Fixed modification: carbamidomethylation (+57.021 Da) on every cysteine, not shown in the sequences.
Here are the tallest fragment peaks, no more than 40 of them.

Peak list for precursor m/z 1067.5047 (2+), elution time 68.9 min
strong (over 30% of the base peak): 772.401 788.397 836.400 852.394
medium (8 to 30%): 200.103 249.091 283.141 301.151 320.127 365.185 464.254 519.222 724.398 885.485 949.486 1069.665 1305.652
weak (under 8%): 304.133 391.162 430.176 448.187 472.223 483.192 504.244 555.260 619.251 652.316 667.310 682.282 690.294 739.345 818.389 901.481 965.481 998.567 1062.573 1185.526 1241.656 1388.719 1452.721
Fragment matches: 365.19 -> y3+, 464.25 -> y4+, 652.32 -> y6+, 739.35 -> y7+, 836.40 -> y8+, 949.49 -> y9+, 1062.57 -> y10+, 1305.65 -> y12+, 1452.72 -> y13+, 200.10 -> b2+, 301.15 -> b3+, 448.19 -> b4+, 519.22 -> b5+, 682.28 -> b6+, 1185.53 -> b10+, 772.40 -> y8-CH4SO+, 818.39 -> y8-H2O+, 885.49 -> y9-CH4SO+, 998.57 -> y10-CH4SO+, 1241.66 -> y12-CH4SO+, 1388.72 -> y13-CH4SO+, 283.14 -> b3-H2O+, 430.18 -> b4-H2O+, 249.09 -> internal TM[+15.9949], 320.13 -> internal TM[+15.9949]A, 391.16 -> internal FDQ, 472.22 -> internal PSGMV, 483.19 -> internal TM[+15.9949]AY, 504.24 -> internal FDQL
Call: AQTM[+15.9949]AYFDQLIPSGMVM[+15.9949]AK
ID confidence: confident
PTMs: oxidation on M4 and oxidation on M17
Formula: C93H148N22O29S3
Precursor mass error: +0.2 ppm
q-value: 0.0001
Protein's organism: Dehalobacter restrictus
Measured neutral mass: 2132.995 Da
Order not fixed by the main ion series: A1-Q2, D8-Q9, G14-M15, M17-K19

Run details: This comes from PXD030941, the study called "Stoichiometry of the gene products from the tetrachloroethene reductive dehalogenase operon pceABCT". Sample source (organism): Dehalobacter restrictus. Protease used: trypsin. The instrument in this experiment was Orbitrap Exploris 480; ions were fragmented by HCD.